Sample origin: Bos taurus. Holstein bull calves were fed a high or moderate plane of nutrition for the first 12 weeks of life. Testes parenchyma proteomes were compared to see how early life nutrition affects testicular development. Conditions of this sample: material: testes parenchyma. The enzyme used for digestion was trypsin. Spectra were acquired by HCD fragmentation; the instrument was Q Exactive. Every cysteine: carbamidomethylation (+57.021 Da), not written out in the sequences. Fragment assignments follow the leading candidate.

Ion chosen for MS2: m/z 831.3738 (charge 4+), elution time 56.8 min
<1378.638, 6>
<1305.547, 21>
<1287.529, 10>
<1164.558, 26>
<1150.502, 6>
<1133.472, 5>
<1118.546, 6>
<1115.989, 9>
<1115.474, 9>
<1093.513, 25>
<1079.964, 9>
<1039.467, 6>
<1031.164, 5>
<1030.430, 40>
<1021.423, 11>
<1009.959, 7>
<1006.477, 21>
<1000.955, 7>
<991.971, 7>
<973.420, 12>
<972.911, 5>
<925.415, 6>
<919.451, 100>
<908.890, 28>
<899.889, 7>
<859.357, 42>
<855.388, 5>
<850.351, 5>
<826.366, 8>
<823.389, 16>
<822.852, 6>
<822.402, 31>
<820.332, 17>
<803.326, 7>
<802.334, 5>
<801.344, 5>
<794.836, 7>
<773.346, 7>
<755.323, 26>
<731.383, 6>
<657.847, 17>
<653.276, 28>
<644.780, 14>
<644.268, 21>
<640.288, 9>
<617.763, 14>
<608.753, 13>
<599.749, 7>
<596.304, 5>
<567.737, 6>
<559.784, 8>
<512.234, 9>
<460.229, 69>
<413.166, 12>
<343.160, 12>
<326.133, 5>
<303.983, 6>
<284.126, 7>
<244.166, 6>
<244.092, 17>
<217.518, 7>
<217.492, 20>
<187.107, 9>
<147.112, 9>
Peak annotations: 147.112: y1 | 596.304: y5 | 822.402: y7 | 919.451: y8 | 460.229: y8(2+) | 1006.477: y9 | 1093.513: y10 | 1164.558: y11 | 1378.638: y13 | 820.332: b7 | 1133.472: b10 | 617.763: b11(2+) | 1305.547: b12 | 653.276: b12(2+) | 794.836: b15(2+) | 859.357: b16(2+) | 908.890: b17(2+) | 972.911: b18(2+) | 1030.430: b19(2+) | 1079.964: b20(2+) | 1115.474: b21(2+) | 1000.955: y19-17(2+) | 802.334: b7-18 | 608.753: b11-18(2+) | 1287.529: b12-18 | 644.268: b12-18(2+) | 850.351: b16-18(2+) | 899.889: b17-18(2+) | 1021.423: b19-18(2+) | 1150.502: b22-17(2+) | 244.092: internal QD | 284.126: internal PGE | 343.160: internal VQD | 413.166: internal PGEE | 512.234: internal PGEEV | 640.288: internal PGEEVQ | 973.420: b18(2+) 13C
What it could be:
1. EFHHGPDPTDTAPGEEVQDVASSPPESSFQK (near certain)
Modified residues: none
Chemical formula: C143H208N38O54
Calculated monoisotopic mass: 3321.4698 Da
Mass error: -1.1 ppm
Intensity explained: 74%
Bond coverage: 16 of 30
Protein match: Endoplasmic reticulum resident protein 44 (ERP44, Q3T0L2)
Residues: 359-389
Species: Bos taurus
Residues whose order the peaks leave open: E1-D7, P8-D10, P13-E15, P25-E26, S27-Q30